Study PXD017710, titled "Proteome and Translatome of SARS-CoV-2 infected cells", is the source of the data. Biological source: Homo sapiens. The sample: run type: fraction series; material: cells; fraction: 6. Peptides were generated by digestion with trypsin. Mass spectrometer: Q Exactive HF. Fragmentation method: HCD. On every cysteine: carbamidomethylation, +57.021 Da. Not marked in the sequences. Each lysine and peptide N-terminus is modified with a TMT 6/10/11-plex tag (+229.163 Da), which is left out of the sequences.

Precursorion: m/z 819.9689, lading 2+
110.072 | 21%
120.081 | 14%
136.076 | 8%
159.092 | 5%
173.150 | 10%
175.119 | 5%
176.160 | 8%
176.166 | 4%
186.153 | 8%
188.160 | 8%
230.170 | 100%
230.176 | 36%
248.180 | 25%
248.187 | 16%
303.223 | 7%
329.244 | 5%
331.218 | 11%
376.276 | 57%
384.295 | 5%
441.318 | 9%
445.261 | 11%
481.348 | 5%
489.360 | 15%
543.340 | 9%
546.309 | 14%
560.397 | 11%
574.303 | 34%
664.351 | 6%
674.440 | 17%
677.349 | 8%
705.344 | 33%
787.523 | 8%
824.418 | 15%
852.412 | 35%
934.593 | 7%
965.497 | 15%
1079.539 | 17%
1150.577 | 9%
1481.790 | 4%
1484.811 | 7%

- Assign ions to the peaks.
  376.28: y1; 489.36: y2; 560.40: y3; 674.44: y4; 787.52: y5; 934.59: y6; 331.22: b1; 445.26: b2; 574.30: b3; 705.34: b4; 852.41: b5; 965.50: b6; 1079.54: b7; 1150.58: b8; 303.22: a1; 546.31: a3; 677.35: a4; 824.42: a5; 120.08: imm(F); 230.17: tag ion

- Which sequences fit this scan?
  TNEMFINAIK
Estimated probability: 99%

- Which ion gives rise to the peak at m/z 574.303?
  Ion: b3. m/z: 574.303. Corresponds to the first 3 residues (TNE), charge 1+.

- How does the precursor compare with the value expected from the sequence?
  The calculated m/z comes out at 819.9681, for an error of +1.0 ppm.